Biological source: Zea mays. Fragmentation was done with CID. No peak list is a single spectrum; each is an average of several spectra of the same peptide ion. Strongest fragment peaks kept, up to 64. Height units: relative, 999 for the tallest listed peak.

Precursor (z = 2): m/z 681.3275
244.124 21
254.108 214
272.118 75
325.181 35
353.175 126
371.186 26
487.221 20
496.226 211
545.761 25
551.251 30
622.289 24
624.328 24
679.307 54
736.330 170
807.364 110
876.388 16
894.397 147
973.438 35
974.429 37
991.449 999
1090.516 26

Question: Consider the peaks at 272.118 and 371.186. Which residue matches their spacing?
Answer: With a residue mass of 99.068, valine (V) matches the gap of 99.068.

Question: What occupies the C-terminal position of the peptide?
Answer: R = arginine.

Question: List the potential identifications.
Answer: (ac)-AASVPSAGGAGTMSR
Certainty: near certain, 99%
Other contenders: none in contention

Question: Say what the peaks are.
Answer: 244.124 is a3+, 254.108 is b3-H2O+, 272.118 is b3+, 353.175 is b4-H2O+, 371.186 is b4+, 487.221 is y11-H2O++, 496.226 is y11++, 545.761 is y12++, 551.251 is y5+, 622.289 is y6+, 679.307 is y7+, 736.330 is y8+, 807.364 is y9+, 876.388 is y10-H2O+, 894.397 is y10+, 973.438 is y11-H2O+, 974.429 is y11-NH3+, 991.449 is y11+, 1090.516 is y12+

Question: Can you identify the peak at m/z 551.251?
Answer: m/z 551.251: y5+, the last 5 residues (GTMSR), charge 1+.